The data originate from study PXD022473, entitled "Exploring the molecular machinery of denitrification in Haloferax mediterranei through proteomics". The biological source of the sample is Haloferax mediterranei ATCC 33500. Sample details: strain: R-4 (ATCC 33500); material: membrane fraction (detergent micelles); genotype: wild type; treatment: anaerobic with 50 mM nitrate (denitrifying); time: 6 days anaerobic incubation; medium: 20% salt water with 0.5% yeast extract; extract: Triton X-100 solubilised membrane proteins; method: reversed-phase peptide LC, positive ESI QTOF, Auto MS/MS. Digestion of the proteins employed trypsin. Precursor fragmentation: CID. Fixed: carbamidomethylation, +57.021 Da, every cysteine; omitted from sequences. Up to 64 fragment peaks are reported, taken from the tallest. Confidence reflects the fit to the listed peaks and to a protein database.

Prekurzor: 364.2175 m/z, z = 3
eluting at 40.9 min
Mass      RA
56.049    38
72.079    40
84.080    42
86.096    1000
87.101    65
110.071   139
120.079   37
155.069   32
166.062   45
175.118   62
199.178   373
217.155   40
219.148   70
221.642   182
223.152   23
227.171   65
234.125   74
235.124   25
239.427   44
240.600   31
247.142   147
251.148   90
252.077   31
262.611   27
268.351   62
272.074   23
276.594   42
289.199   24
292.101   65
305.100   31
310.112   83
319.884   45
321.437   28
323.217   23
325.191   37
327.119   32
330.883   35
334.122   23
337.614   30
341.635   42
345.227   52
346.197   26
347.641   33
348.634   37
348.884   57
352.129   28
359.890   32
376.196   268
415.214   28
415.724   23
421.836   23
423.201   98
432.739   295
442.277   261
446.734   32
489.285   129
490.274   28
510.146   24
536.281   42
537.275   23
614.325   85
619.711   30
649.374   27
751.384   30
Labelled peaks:
175.12	y1 +R
345.23	y3 +GI
442.28	y4 +P
221.64	y4²⁺
614.33	y6 +GD
751.38	y7 +H
376.20	y7²⁺
432.74	y8²⁺ +I
489.29	y9²⁺ +I
227.17	b2 +LI
649.37	b6
325.19	b6²⁺
199.18	a2
251.15	internal IH
423.20	internal IHGD
86.10	immonium L/I
110.07	immonium H
87.10	immonium L/I iso1
Assignment: LIIHGDPGIR, 99%
Mods: none; Share of listed intensity explained: 64%; Bonds covered: 7 of 9; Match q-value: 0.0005; Protein: Uncharacterized protein (HFX_0661, I3R2C5); Taxon: Haloferax mediterranei